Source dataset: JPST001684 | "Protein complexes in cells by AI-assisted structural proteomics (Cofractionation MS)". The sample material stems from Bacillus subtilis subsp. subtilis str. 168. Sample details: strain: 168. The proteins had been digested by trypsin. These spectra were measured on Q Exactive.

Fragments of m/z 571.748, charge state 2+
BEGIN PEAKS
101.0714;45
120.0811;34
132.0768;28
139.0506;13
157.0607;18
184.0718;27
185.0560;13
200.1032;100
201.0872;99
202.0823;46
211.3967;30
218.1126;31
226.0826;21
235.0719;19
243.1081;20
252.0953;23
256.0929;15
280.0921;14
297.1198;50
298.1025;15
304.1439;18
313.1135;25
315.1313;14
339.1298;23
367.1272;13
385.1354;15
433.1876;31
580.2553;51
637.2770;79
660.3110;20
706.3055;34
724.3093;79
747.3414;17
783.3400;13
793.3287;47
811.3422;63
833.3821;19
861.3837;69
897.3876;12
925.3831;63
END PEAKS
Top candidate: M[Oxidation]REFGSSNQA [confident]
PTMs: oxidation on M1; Intensity explained: 73%; Measured neutral mass: 1141.481 Da
Fragment assignments: 218.1126 = y(2); 304.1439 = b(2); 433.1876 = b(3); 580.2553 = b(4); 637.2770 = b(5); 724.3093 = b(6); 811.3422 = b(7); 925.3831 = b(8); 200.1032 = y(2)-H2O; 201.0872 = y(2)-NH3; 315.1313 = y(3)-NH3; 660.3110 = b(6)-CH4SO; 706.3055 = b(6)-H2O; 747.3414 = b(7)-CH4SO; 793.3287 = b(7)-H2O; 861.3837 = b(8)-CH4SO; 897.3876 = a(8); 184.0718 = internal SN-H2O; 202.0823 = internal SN; 243.1081 = internal NQ; 101.0714 = immonium Q; 120.0811 = immonium F